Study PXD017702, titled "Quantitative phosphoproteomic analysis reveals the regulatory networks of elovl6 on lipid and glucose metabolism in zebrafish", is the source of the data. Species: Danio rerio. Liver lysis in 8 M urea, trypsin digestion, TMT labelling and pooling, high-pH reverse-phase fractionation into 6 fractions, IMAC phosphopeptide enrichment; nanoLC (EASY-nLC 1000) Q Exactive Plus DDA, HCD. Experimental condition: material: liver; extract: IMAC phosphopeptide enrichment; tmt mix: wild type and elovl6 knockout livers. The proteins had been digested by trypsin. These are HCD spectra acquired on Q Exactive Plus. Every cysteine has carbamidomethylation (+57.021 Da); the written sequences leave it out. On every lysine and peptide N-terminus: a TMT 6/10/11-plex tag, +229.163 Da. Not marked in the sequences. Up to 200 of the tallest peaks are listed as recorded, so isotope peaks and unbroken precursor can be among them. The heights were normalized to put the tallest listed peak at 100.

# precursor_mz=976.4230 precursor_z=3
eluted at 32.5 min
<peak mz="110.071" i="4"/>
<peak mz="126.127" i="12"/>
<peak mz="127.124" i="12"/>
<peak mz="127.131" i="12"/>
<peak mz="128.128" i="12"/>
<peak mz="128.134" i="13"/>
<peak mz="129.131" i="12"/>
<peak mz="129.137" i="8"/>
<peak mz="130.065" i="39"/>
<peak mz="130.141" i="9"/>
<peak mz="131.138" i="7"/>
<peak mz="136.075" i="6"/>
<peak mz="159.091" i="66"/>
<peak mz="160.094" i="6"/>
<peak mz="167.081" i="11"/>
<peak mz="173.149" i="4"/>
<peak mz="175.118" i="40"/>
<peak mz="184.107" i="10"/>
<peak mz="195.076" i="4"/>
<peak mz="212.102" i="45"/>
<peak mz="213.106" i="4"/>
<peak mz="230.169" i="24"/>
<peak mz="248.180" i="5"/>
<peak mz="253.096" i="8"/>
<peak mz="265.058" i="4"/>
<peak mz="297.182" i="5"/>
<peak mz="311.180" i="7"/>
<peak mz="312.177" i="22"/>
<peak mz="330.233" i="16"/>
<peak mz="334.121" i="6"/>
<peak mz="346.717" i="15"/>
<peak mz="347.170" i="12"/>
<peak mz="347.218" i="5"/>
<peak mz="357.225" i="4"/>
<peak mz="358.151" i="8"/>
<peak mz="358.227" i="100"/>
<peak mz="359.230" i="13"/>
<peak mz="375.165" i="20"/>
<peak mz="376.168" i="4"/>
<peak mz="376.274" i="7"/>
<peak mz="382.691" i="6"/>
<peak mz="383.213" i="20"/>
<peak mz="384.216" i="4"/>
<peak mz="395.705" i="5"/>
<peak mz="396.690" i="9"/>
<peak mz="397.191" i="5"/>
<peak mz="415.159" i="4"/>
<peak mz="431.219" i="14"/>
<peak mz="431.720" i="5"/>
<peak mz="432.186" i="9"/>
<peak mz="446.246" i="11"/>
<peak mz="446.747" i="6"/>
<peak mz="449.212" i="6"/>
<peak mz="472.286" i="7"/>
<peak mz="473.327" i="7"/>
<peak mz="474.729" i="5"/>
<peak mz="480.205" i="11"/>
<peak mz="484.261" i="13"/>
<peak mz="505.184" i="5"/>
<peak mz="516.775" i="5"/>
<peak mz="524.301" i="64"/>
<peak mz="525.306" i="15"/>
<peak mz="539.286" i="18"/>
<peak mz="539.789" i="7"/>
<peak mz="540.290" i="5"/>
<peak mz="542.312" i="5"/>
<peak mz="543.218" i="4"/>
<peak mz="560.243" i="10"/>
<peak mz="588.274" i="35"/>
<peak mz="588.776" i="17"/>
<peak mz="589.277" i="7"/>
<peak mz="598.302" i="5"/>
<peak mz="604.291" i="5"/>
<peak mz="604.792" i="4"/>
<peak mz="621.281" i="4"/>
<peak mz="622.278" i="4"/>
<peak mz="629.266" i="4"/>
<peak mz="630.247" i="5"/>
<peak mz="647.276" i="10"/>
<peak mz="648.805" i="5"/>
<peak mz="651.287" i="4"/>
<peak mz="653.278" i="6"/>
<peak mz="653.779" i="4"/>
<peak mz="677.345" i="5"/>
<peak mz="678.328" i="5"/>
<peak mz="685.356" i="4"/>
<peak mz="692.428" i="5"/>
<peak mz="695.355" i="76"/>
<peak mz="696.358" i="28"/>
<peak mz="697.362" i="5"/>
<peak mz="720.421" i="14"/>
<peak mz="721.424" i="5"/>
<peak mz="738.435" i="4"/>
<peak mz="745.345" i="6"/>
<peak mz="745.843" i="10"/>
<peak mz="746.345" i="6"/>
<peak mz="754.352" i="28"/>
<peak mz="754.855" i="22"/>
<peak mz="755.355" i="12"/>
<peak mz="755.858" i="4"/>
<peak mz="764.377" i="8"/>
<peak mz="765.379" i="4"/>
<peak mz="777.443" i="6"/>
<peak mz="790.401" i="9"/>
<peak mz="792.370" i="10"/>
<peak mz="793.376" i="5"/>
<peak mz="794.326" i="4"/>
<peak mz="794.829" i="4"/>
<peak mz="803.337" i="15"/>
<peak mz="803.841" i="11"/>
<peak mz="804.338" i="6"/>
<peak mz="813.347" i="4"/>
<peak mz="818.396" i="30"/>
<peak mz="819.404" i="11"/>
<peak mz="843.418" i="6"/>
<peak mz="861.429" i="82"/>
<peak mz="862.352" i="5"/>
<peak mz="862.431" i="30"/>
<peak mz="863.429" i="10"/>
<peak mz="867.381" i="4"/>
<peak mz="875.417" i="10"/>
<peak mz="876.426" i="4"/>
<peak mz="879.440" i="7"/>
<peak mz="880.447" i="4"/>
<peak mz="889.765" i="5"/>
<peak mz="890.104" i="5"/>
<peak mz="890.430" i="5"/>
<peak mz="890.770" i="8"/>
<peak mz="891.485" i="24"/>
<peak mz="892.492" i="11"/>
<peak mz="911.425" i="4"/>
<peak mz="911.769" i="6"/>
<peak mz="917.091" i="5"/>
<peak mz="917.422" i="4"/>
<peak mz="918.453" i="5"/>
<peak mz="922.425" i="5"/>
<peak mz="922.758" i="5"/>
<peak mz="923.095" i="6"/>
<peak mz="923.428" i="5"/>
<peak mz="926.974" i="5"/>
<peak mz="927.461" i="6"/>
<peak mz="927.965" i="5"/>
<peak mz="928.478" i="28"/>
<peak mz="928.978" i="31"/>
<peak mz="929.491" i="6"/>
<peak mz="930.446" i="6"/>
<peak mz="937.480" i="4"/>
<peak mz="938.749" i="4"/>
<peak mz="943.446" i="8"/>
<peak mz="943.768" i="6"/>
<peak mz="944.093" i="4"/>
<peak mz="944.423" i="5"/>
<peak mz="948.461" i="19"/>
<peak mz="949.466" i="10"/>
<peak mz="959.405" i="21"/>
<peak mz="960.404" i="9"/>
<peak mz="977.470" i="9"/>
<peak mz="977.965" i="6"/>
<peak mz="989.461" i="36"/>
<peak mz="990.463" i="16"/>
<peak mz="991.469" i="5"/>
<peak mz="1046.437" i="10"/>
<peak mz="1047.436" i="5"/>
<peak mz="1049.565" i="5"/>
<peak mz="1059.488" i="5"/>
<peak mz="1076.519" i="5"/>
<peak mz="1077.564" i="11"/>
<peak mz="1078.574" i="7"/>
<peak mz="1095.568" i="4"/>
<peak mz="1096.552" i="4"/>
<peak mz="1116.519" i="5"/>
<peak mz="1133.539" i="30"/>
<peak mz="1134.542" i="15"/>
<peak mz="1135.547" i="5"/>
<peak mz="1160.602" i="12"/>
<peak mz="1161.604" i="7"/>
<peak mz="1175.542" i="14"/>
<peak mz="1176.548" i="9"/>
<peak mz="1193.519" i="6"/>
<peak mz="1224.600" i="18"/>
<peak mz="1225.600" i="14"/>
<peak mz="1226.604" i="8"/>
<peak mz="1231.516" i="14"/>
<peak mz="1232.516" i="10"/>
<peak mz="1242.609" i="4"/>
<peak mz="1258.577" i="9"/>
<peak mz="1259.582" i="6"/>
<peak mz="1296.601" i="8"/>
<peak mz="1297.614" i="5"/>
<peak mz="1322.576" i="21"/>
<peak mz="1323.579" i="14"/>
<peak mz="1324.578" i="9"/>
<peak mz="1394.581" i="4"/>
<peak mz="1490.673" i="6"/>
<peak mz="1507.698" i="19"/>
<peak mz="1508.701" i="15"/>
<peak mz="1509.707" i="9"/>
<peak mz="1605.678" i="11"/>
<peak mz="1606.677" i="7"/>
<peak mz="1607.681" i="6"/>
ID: QPS[Phospho]PVGNWM[Oxidation]PNYGQSPS[Phospho]PNTAHR
Match probability: 99%
Modified residues: phosphorylation on S3, oxidation on M9 and phosphorylation on S17 | Chemical formula: C117[13C]4H182N35[15N]O43P2S | Protein's organism: Danio rerio | Stretches of unproven order: P2-V5, P10-N11, G13-Q14
What each peak is: 110.071 = H immonium; 126.127 = reporter ion; 127.124 = reporter ion; 127.131 = reporter ion; 128.128 = reporter ion; 128.134 = reporter ion; 129.131 = reporter ion; 129.137 = reporter ion; 130.141 = reporter ion; 131.138 = reporter ion; 136.075 = Y immonium; 159.091 = W immonium; 160.094 = W immonium 13C; 175.118 = y1; 184.107 = PN-28 internal; 212.102 = PN internal; 213.106 = PN internal 13C; 230.169 = tag ion; 265.058 = PS[Phospho] internal; 312.177 = y2; 330.233 = a1; 334.121 = WM[Oxidation] internal; 358.151 = GNW internal; 358.227 = b1; 359.230 = b1 13C; 375.165 = PNY internal; 376.168 = PNY internal 13C; 382.691 = y7-98^2+; 383.213 = y3; 384.216 = y3 13C; 431.219 = y8-98^2+; 431.720 = y8-98^2+ 13C; 432.186 = PNYG internal; 474.729 = y9-98^2+; 480.205 = y8^2+; 484.261 = y4; 505.184 = GNWM[Oxidation] internal; 524.301 = b3-98; 525.306 = b3-98 13C; 560.243 = PNYGQ internal; 598.302 = y5; 647.276 = PNYGQS internal; 648.805 = y12-98^2+; 677.345 = y6-18; 678.328 = y6-17; 695.355 = y6; 696.358 = y6 13C; 697.362 = y6 13C2; 720.421 = b5-98; 721.424 = b5-98 13C; 754.352 = y14-98^2+; 754.855 = y14-98^2+ 13C; 755.355 = y14-98^2+ 13C2; 755.858 = y14-98^2+ 13C3; 764.377 = y7-98; 765.379 = y7-98 13C; 777.443 = b6-98; 790.401 = a5; 803.337 = y14^2+; 803.841 = y14^2+ 13C; 804.338 = y14^2+ 13C2; 818.396 = b5; 819.404 = b5 13C; 861.429 = y8-98; 862.352 = y7; 862.431 = y8-98 13C; 863.429 = y8-98 13C2; 875.417 = b6; 876.426 = b6 13C; 891.485 = b7-98; 892.492 = b7-98 13C; 943.768 = precursor-98^3+; 948.461 = y9-98; 949.466 = y9-98 13C; 959.405 = y8; 960.404 = y8 13C; 989.461 = b7; 990.463 = b7 13C; 991.469 = b7 13C2; 1046.437 = y9; 1047.436 = y9 13C; 1076.519 = y10-98; 1077.564 = b8-98; 1078.574 = b8-98 13C; 1133.539 = y11-98; 1134.542 = y11-98 13C; 1135.547 = y11-98 13C2; 1175.542 = b8; 1176.548 = b8 13C; 1224.600 = b9-98; 1225.600 = b9-98 13C; 1226.604 = b9-98 13C2; 1231.516 = y11; 1232.516 = y11 13C; 1258.577 = b9-64; 1259.582 = b9-64 13C; 1296.601 = y12-98; 1297.614 = y12-98 13C; 1322.576 = b9; 1323.579 = b9 13C; 1324.578 = b9 13C2; 1394.581 = y12; 1507.698 = y14-98; 1508.701 = y14-98 13C; 1509.707 = y14-98 13C2; 1605.678 = y14; 1606.677 = y14 13C; 1607.681 = y14 13C2